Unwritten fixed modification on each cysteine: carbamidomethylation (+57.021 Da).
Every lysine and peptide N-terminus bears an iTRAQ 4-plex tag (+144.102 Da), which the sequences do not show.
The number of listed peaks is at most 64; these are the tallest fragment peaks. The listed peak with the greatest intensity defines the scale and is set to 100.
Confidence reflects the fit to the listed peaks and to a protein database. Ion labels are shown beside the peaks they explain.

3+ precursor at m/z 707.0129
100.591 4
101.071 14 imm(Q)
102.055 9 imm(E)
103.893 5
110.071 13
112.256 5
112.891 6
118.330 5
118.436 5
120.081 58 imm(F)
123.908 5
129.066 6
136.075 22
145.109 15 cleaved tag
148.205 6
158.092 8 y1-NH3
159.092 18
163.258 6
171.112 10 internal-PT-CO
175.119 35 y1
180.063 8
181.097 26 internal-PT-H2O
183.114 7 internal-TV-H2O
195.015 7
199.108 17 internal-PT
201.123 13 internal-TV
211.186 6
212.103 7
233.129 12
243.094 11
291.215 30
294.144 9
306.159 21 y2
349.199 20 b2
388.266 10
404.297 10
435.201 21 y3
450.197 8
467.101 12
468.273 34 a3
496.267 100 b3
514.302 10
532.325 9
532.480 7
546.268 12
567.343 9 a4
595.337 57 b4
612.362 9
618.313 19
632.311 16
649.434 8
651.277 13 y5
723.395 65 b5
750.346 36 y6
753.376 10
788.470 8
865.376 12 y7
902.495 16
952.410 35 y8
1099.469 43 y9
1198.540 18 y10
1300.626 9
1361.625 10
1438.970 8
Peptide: GFFVQPTVFSN[Deamidated]VTDEMR (very high, 99%)
Chemical formula: C93[13C]3H143N22[15N]O29S
Calculated monoisotopic mass: 2118.0214 Da
Matched intensity: 64%
Bonds covered: 13 of 16
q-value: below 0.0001
Precursor neutral mass: 2118.017 Da
Order taken from the database: G1-F2, P6-T7, T13-D14

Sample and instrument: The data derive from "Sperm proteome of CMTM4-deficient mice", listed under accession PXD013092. Organism(s): Mus musculus. The sample: material: sperm; itraq mix: Cmtm4 knockout and wild type. The proteins were cleaved with trypsin. Instrument of acquisition: Q Exactive.